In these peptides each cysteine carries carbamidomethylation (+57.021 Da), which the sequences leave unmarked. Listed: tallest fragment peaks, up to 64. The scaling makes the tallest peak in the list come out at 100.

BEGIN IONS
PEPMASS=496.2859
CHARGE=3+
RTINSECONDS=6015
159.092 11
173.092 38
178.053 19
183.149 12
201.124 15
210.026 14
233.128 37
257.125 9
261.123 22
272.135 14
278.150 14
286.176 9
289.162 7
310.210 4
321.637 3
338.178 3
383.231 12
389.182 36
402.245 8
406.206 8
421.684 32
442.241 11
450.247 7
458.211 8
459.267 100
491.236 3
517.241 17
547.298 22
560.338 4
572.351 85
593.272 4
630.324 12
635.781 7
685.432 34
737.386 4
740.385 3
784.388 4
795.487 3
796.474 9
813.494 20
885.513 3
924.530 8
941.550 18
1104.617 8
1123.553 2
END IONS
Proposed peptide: TAIPYQQLLGLNR - 0.99
Molecular formula: C67H111N19O19
Bond coverage: 10 of 12
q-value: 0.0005
Protein: Angiotensinogen (ANGT, B5X4A7)
Observed mass: 1485.836 Da
Identified fragments: [(173.09, "b(2)"), (233.13, "int(PY-CO)"), (257.13, "int(QQ)"), (261.12, "int(PY)"), (272.14, "y(2)-NH3"), (286.18, "b(3)"), (289.16, "y(2)"), (383.23, "b(4)"), (389.18, "int(PYQ)"), (402.25, "y(3)"), (442.24, "y(4)-NH3"), (459.27, "y(4)"), (517.24, "int(PYQQ)"), (572.35, "y(5)"), (630.32, "int(PYQQL)"), (685.43, "y(6)"), (796.47, "y(7)-NH3"), (813.49, "y(7)"), (924.53, "y(8)-NH3"), (941.55, "y(8)"), (1104.62, "y(9)")]

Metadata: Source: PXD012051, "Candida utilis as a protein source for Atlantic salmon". The biological material was derived from Salmo salar. Conditions of this sample: material: blood plasma. Enzymatic digestion was performed using trypsin. Acquisition was done on Q Exactive.